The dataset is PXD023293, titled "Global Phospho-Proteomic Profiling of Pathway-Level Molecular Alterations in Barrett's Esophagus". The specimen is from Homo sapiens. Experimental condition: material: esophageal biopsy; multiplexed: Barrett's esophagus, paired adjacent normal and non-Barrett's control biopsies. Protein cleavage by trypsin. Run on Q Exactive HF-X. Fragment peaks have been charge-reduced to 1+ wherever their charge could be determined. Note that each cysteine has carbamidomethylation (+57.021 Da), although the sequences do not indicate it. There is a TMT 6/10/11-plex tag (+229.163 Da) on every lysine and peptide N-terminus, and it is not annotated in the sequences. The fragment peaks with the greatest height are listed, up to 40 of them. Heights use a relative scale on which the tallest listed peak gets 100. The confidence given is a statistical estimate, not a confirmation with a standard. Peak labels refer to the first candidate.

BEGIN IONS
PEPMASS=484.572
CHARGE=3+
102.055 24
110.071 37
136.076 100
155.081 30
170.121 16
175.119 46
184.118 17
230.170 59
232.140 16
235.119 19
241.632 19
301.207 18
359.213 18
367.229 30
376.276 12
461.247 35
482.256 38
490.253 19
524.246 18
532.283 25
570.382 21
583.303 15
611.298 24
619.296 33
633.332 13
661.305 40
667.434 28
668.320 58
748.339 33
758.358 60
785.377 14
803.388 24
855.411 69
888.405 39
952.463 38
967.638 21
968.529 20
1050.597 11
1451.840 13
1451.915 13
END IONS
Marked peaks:
175.119: y1
461.247: y4
532.283: y5
633.332: y6
359.213: b1
490.253: b2
619.296: b3
748.339: b4
102.055: immonium E
230.170: tag ion
Proposed peptide: EMEEATASAQR
Confidence: confident, 99%
Elemental formula: C55[13C]4H99N16[15N]O23S
Share of listed intensity explained: 26%
Bonds covered: 8 of 10
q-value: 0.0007
Precursor neutral mass: 1450.694 Da
Order taken from the database: S8-Q10